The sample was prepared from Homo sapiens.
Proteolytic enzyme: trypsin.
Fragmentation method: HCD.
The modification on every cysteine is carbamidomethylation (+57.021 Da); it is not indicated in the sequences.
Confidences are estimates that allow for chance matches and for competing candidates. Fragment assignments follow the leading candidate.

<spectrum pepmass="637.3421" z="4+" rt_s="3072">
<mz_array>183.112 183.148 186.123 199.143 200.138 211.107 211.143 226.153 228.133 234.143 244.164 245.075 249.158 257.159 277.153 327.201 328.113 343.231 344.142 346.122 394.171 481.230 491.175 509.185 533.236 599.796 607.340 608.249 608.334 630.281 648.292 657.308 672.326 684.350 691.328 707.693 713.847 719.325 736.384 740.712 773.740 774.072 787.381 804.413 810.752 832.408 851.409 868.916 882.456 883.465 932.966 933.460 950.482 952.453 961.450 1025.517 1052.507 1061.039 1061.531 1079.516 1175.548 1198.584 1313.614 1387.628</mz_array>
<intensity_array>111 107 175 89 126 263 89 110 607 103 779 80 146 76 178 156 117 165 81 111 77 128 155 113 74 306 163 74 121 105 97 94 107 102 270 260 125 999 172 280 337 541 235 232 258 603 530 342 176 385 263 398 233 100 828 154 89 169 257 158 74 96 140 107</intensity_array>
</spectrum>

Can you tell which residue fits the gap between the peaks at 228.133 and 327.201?
The peaks are 99.068 apart, matching valine (V) with residue mass 99.068.

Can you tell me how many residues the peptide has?
Number of residues: 22.

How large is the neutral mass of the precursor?
(m/z − 1.00728) × 4 = 2545.339 Da.

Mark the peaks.
234.143: y2 | 394.171: y3 | 952.453: y8 | 1198.584: y10 | 599.796: y10(2+) | 1313.614: y11 | 657.308: y11(2+) | 713.847: y12(2+) | 787.381: y13(2+) | 868.916: y14(2+) | 932.966: y15(2+) | 1025.517: y17(2+) | 1061.039: y18(2+) | 707.693: y18(3+) | 740.712: y19(3+) | 773.740: y20(3+) | 228.133: b2 | 327.201: b3 | 648.292: y11-H2O(2+) | 211.107: b2-NH3 | 200.138: a2 | 257.159: internal-AGK | 774.072: y20(3+) isotope | 933.460: y15(2+) isotope | 1061.531: y18(2+) isotope

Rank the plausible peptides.
VQVVAGKKYFIDFVARETTCSK (high)

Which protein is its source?
Kininogen-1 (KNG1, P01042), residues 309 to 330.

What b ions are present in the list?
b2 and b3.